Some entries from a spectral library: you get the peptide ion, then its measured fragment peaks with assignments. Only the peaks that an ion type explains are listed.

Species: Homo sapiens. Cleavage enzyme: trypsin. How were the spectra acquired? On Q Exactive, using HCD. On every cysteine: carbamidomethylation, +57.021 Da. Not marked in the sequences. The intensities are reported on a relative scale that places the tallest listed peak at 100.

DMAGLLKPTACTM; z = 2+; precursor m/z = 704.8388
1. 150.059   40 [y1]
2. 219.081   100 [a2]
3. 242.151   22 [int AGL]
4. 247.076   99 [b2]
5. 251.107   72 [y2]
6. 318.113   37 [b3]
7. 375.135   57 [b4]
8. 430.177   22 [int PTAC]
9. 460.225   20 [a5]
10. 488.219   47 [b5]
11. 601.305   17 [b6]
12. 680.277   76 [y6]
13. 808.373   52 [y7]
14. 921.456   47 [y8]
15. 1091.565   24 [y10]
Match probability: 99%